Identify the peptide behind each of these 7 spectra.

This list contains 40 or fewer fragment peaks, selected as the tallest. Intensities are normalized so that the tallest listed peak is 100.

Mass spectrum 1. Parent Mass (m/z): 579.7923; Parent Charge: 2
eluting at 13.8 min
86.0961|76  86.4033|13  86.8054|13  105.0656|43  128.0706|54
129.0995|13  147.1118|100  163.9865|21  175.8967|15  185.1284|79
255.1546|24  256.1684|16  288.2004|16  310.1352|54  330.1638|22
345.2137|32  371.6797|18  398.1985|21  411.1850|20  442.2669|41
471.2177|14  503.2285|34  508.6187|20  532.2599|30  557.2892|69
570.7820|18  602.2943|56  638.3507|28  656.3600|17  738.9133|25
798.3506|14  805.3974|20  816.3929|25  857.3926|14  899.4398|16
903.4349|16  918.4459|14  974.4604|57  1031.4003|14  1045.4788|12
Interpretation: LAASC[Carbamidomethyl]VPDPTK - 0.99
Monoisotopic mass: 1157.5751 Da
Measured neutral mass: 1157.570 Da
Order not shown by the fragments: L1-A2, P7-D8, P9-T10
Peak assignments: 147.1118 is y1+ | 345.2137 is y3+ | 557.2892 is y5+ | 656.3600 is y6+ | 816.3929 is y7+ | 903.4349 is y8+ | 974.4604 is y9+ | 185.1284 is b2+ | 256.1684 is b3+ | 503.2285 is b5+ | 602.2943 is b6+ | 638.3507 is y6-H2O+ | 570.7820 is prec-H2O++ | 411.1850 is int. PDPT | 86.0961 is imm L/I

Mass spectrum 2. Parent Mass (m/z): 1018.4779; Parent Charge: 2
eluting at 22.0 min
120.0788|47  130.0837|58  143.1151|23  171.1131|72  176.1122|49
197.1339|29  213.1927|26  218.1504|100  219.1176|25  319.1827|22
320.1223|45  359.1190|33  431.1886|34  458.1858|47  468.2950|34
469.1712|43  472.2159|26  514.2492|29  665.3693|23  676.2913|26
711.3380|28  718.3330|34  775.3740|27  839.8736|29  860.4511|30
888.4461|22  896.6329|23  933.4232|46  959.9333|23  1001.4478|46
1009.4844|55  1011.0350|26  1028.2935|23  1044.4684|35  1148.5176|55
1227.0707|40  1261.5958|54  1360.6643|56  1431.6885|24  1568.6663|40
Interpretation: VAFDGDAVLFSDESDHIAK - 0.90
Monoisotopic mass: 2034.9535 Da
Measured neutral mass: 2034.941 Da
Order not shown by the fragments: V1-A2, F3-D6, S11-D15, H16-I17, A18-K19
Peak assignments: 218.1504 is y2+ | 468.2950 is y4+ | 1001.4478 is y9+ | 1148.5176 is y10+ | 1261.5958 is y11+ | 1360.6643 is y12+ | 1431.6885 is y13+ | 933.4232 is y17++ | 171.1131 is b2+ | 676.2913 is b7+ | 775.3740 is b8+ | 888.4461 is b9+ | 1568.6663 is b15+ | 130.0837 is y1-NH3+ | 959.9333 is y18-H2O++ | 472.2159 is b5-H2O+ | 143.1151 is a2+ | 860.4511 is a9+ | 1009.4844 is prec-H2O++ | 320.1223 is int. FDG | 359.1190 is int. DGDA | 120.0788 is imm F

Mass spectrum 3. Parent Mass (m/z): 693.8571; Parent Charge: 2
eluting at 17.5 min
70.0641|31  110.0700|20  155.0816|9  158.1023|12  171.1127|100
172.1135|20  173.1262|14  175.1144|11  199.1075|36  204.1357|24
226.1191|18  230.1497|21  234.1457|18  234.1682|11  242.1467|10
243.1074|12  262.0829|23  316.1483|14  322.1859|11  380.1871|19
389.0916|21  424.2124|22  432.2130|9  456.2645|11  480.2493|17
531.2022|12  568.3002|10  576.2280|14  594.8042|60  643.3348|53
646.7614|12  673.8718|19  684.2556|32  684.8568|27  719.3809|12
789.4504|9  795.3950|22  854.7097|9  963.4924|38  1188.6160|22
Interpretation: TPPQPFPAATMTK - 0.90
Monoisotopic mass: 1385.7013 Da
Measured neutral mass: 1385.700 Da
Order not shown by the fragments: P3-Q4, P5-F6, P7-A9, T10-K13
Peak assignments: 480.2493 is y4+ | 719.3809 is y7+ | 963.4924 is y9+ | 1188.6160 is y11+ | 594.8042 is y11++ | 643.3348 is y12++ | 199.1075 is b2+ | 424.2124 is b4+ | 230.1497 is y2-H2O+ | 171.1127 is a2+ | 684.8568 is prec-H2O++ | 226.1191 is int. PQ | 70.0641 is imm P

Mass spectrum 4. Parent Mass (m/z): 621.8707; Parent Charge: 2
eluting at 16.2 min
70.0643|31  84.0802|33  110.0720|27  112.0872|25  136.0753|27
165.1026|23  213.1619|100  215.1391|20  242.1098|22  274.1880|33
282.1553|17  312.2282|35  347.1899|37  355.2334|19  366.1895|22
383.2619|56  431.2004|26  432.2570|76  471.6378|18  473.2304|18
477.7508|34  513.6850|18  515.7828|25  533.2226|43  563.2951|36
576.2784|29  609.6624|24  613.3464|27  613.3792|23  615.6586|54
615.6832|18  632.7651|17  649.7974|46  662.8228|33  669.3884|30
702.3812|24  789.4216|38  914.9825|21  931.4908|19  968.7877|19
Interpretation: VLVAASAAGASGLR - 0.90
Monoisotopic mass: 1241.7092 Da
Measured neutral mass: 1241.727 Da
Order not shown by the fragments: V1-L2, A7-A10, S11-R14
Peak assignments: 432.2570 is y4+ | 702.3812 is y8+ | 789.4216 is y9+ | 931.4908 is y11+ | 515.7828 is y12++ | 213.1619 is b2+ | 312.2282 is b3+ | 383.2619 is b4+ | 613.3464 is prec-NH3++ | 355.2334 is int. LVAA | 112.0872 is imm R-NH3

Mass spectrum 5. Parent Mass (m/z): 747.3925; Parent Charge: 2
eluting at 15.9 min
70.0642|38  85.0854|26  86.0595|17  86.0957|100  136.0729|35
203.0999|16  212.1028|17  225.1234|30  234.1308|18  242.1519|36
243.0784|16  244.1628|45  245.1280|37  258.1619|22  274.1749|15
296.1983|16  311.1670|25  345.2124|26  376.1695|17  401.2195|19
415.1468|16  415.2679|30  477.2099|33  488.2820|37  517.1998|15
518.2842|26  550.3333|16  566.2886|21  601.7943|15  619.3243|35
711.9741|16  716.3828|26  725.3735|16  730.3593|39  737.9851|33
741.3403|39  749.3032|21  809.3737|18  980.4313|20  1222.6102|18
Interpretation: VYPKC[Carbamidomethyl]TWLTTPK - 0.90
Monoisotopic mass: 1492.7748 Da
Measured neutral mass: 1492.770 Da
Order not shown by the fragments: V1-K4, C5-T9, P11-K12
Peak assignments: 244.1628 is y2+ | 345.2124 is y3+ | 488.2820 is b4+ | 245.1280 is b2-H2O+ | 566.2886 is b9-H2O++ | 401.2195 is int. TWL | 70.0642 is imm P | 86.0957 is imm L/I | 136.0729 is imm Y

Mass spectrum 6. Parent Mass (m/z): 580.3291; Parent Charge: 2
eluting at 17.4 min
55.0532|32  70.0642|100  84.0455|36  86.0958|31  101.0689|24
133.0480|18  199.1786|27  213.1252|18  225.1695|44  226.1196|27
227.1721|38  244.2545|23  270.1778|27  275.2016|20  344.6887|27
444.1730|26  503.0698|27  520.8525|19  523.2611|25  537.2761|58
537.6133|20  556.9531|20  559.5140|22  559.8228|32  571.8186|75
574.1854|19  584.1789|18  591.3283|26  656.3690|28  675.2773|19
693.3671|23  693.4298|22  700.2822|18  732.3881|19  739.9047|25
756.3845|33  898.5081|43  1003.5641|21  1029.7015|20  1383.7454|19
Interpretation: RISFSPPLSR - 0.98
Monoisotopic mass: 1158.6509 Da
Measured neutral mass: 1158.644 Da
Order not shown by the fragments: I2-F4, P7-L8, S9-R10
Peak assignments: 656.3690 is y6+ | 1003.5641 is y9+ | 591.3283 is b5+ | 344.6887 is b6++ | 898.5081 is b8+ | 571.8186 is prec-NH3++ | 70.0642 is imm P | 86.0958 is imm L/I

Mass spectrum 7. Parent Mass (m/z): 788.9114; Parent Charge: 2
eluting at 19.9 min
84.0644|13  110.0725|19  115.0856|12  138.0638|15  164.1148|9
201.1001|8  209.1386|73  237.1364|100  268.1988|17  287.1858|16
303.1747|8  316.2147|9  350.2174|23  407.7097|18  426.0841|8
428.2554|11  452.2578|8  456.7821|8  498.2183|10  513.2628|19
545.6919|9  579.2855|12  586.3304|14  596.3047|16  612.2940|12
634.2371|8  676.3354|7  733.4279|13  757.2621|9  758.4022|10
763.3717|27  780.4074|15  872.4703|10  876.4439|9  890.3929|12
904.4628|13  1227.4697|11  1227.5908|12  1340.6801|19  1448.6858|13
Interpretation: HVITYSLSPFEQR - 0.99
Monoisotopic mass: 1575.8045 Da
Measured neutral mass: 1575.808 Da
Order not shown by the fragments: H1-V2, T4-S6, F10-E11, Q12-R13
Peak assignments: 303.1747 is y2+ | 579.2855 is y4+ | 676.3354 is y5+ | 763.3717 is y6+ | 876.4439 is y7+ | 1227.5908 is y10+ | 1340.6801 is y11+ | 237.1364 is b2+ | 350.2174 is b3+ | 596.3047 is b5-H2O+ | 209.1386 is a2+ | 780.4074 is prec-NH3++ | 110.0725 is imm H

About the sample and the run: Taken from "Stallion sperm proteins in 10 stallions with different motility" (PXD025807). Species sampled: Equus caballus. Proteins were digested with trypsin. Fragmentation used: CID.